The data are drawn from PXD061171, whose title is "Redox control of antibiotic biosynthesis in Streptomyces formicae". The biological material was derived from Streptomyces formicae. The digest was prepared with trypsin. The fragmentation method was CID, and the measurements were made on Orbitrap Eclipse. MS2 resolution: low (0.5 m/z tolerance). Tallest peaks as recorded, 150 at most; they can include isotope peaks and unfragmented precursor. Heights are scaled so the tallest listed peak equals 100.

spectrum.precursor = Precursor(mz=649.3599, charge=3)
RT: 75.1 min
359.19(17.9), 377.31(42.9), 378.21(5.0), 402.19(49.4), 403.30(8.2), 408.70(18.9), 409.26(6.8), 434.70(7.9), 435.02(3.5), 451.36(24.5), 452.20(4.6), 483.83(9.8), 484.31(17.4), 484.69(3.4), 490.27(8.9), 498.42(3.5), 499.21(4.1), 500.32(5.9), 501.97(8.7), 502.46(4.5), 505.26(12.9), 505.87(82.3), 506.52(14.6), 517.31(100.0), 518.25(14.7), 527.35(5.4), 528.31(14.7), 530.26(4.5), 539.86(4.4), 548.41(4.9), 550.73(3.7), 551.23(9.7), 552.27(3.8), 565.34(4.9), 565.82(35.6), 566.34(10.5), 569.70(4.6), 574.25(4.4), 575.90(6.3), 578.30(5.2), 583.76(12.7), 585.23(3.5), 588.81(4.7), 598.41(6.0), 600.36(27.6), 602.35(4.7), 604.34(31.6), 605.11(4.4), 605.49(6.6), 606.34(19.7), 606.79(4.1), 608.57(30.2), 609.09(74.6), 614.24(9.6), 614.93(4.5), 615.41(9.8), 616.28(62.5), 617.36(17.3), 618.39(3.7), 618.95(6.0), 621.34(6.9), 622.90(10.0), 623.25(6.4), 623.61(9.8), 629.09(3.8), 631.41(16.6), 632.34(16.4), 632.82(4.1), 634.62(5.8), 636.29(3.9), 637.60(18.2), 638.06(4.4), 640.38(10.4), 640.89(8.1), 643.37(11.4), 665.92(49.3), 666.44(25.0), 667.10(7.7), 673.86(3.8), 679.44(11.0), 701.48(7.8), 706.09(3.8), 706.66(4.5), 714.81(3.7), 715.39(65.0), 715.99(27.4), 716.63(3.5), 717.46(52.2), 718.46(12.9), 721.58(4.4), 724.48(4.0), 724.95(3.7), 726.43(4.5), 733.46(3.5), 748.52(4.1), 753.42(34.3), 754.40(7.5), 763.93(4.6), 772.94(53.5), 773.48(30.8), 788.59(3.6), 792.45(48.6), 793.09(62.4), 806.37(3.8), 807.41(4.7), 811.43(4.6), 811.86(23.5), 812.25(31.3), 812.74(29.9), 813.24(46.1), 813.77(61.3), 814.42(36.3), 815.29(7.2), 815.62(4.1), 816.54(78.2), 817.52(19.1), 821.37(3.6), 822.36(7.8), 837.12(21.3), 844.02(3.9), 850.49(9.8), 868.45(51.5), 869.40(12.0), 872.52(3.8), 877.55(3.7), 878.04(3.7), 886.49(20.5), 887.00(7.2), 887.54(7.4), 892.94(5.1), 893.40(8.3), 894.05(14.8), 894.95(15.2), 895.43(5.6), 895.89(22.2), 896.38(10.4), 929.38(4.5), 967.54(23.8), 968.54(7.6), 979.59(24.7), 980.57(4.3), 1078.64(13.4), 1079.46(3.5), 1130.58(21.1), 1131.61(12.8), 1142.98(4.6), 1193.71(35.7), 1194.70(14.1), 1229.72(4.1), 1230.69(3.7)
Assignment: [+304.2071]-AEVLVYVDHVDGAVR (confidence 99%)
Mods: a TMTpro tag on the N-terminus; Explained intensity: 46%; Bond coverage: 12 of 14; Protein's organism: Streptomyces formicae
Peak identities: y4 402.19, y5 517.31, y6 616.28, y7 753.42, y7++ 377.31, y8 868.45, y8++ 434.70, y9 967.54, y9++ 484.31, y10 1130.58, y10++ 565.82, y11 1229.72, y11++ 615.41, b2 505.26, b3 604.34, b4 717.46, b5 816.54, b6 979.59, b7 1078.64, b8 1193.71, b9++ 665.92, b10++ 715.39, b11++ 772.94, b13++ 837.12, b14++ 886.49, b12-H2O++ 792.45, y4 isotope 403.30, y5 isotope 518.25, y6 isotope 617.36, b4 isotope 718.46, y7 isotope 754.40, b5 isotope 817.52, y8 isotope 869.40, y9 isotope 968.54, b6 isotope 980.57, b7 isotope 1079.46, y10 isotope 1131.61, b8 isotope 1194.70, y11 isotope 1230.69